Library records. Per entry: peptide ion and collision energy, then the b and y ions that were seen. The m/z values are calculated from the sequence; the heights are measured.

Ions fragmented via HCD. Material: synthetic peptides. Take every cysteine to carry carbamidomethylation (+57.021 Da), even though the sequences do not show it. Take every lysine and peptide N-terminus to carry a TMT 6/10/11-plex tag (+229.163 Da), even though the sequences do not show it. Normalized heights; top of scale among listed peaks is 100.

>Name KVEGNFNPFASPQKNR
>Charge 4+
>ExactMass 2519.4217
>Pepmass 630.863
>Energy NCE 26
           n          m/z           RA          Ion
===================================================
           1      175.119            9           y1
           2      294.218            8        b1 2+
           3      343.752           11        b2 2+
           4      408.273           34        b3 2+
           5      425.245            6        y9 3+
           6      436.269           11        y5 2+
           7      436.784            9        b4 2+
           8      479.785            4        y6 2+
           9      493.805           18        b5 2+
          10      515.304            5        y7 2+
          11      567.340           24        b6 2+
          12      588.838            6        y8 2+
          13      624.361          100        b7 2+
          14      637.364           47        y9 2+
          15      694.386           16       y10 2+
          16      744.763            3       b14 3+
          17      746.422            9        b9 2+
          18      767.920           11       y11 2+
          19      781.940           10       b10 2+
          20      782.777           25       b15 3+
          21      824.941            6       y12 2+
          22      825.456           13       b11 2+
          23      853.452           22       y13 2+
          24      871.531            7           y5
          25      872.561            2           b4
          26      917.974            9       y14 2+
          27      967.508            5       y15 2+
          28     1029.600            4           y7
          29     1273.721            3           y9
$$$$

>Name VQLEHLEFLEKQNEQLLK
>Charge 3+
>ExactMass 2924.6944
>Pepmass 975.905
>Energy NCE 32
           n          m/z           RA          Ion
===================================================
           1      329.239           70           b1
           2      376.276          100           y1
           3      457.297           58           b2
           4      489.360           37           y2
           5      539.808           16        b7 2+
           6      570.381           35           b3
           7      602.444           37           y3
           8      613.343           21        b8 2+
           9      699.424           72           b4
          10      729.956           74        y8 2+
          11      794.477           35        y9 2+
          12      836.483           40           b5
          13      851.019           23       y10 2+
          14      859.545           21           y5
          15      913.035           53       b11 2+
          16      924.553           49       y11 2+
          17      949.567           28           b6
          18      973.588           33           y6
          19      989.075           44       y12 2+
          20     1034.086           19       b13 2+
          21     1045.617           40       y13 2+
          22     1078.609           23           b7
          23     1098.607           26       b14 2+
          24     1162.636           33       b15 2+
          25     1178.667           33       y15 2+
          26     1219.178           23       b16 2+
          27     1275.720           23       b17 2+
          28     1299.239           26       y17 2+
          29     1467.804           12          b10
$$$$

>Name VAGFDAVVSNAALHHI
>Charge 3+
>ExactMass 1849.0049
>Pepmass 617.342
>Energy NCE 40
           n          m/z           RA          Ion
===================================================
           1      269.161           30           y2
           2      329.239           13           b1
           3      388.214            4        y7 2+
           4      400.276           10           b2
           5      406.220           20           y3
           6      457.297           17           b3
           7      519.304            5           y4
           8      590.341            6           y5
           9      604.366           13           b4
          10      661.378            4           y6
          11      719.393          100           b5
          12      775.421            4           y7
          13      790.430           77           b6
          14      791.433           27       b14 2+
          15      862.453           11           y8
          16      889.498           22           b7
          17      961.521            5           y9
$$$$

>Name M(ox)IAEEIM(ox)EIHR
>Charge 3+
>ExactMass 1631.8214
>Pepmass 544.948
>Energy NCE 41
           n          m/z           RA          Ion
===================================================
           1      175.119          100           y1
           2      312.178           51           y2
           3      351.174            8        y5 2+
           4      377.206           75           b1
           5      407.716            3        y6 2+
           6      425.262           55           y3
           7      490.290           90           b2
           8      554.305           68           y4
           9      561.327           52           b3
          10      690.369           58           b4
          11      701.340           31           y5
          12      814.424            8           y6
          13      819.412           60           b5
          14      932.496           12           b6
          15      943.467            3           y7
$$$$

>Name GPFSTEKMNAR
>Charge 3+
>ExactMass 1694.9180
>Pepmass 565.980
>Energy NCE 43
           n          m/z           RA          Ion
===================================================
           1      175.119          100           y1
           2      246.156           12           y2
           3      287.192           51           b1
           4      360.199            8           y3
           5      424.752           16        y5 2+
           6      489.274           12        y6 2+
           7      491.239           10           y4
           8      531.313           23           b3
           9      583.313            8        y8 2+
          10      603.350           36        b7 2+
          11      618.345           19           b4
          12      668.870           10        b8 2+
          13      705.374           18       y10 2+
          14      719.393           12           b5
          15      725.892           10        b9 2+
          16      761.410           28       b10 2+
          17      848.435           13           b6
          18     1165.620            8           y8
          19     1312.688            8           y9
$$$$

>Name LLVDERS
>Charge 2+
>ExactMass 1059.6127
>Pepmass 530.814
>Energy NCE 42
           n          m/z           RA          Ion
===================================================
           1      106.050            3           y1
           2      262.151           23           y2
           3      343.254           37           b1
           4      391.194          100           y3
           5      456.338           40           b2
           6      478.292            3        b6 2+
           7      506.221            2           y4
           8      555.407           17           b3
           9      605.289            3           y5
          10      670.434           67           b4
          11      718.373            7           y6
          12      799.476            7           b5
$$$$